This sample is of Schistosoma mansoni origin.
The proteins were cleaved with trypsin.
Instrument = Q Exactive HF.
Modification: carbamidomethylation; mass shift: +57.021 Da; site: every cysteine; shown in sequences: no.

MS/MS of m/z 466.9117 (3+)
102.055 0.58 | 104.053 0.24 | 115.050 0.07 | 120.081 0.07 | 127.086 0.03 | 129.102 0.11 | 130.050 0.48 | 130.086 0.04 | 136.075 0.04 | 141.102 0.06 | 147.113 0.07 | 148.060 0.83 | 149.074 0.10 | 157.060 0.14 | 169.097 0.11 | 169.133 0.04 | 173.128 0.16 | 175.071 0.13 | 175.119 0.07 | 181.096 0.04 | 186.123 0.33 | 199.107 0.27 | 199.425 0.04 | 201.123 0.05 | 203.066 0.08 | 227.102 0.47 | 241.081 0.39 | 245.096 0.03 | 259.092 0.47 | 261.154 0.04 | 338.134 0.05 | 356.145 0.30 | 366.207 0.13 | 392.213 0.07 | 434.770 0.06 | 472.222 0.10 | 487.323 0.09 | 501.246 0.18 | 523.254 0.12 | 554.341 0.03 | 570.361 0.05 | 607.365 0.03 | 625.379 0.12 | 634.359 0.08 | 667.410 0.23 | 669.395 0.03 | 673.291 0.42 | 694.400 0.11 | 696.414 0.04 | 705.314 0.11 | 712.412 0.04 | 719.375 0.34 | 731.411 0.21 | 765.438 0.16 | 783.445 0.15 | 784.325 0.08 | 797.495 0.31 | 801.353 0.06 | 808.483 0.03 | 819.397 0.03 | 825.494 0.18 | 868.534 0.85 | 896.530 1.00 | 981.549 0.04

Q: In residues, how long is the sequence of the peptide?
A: It has 13 residues.

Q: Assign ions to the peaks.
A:
* 102.055 = immonium E
* 130.050 = y(1)-H2O
* 148.060 = y(1)
* 259.092 = y(2)-H2O
* 338.134 = int. PEE-H2O
* 356.145 = int. PEE
* 554.341 = b(5)
* 607.365 = b(6)-H2O
* 625.379 = b(6)
* 694.400 = b(7)-H2O
* 712.412 = b(7)
* 797.495 = a(8)
* 825.494 = b(8)
* 868.534 = a(9)
* 896.530 = b(9)

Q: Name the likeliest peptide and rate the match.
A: ARKPTASLAPEEE, probability 0.99

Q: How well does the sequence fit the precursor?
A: m/z (calc) = 466.9123; error = -1.3 ppm.

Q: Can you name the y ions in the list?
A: y1.

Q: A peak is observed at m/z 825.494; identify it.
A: You are looking at b(8) at m/z 825.494, which corresponds to the first 8 residues (ARKPTASL), charge 1+.

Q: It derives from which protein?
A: Paramyosin (A0A3Q0KIP4), residues 1934 to 1946; it is shared, with other genes numbering 1.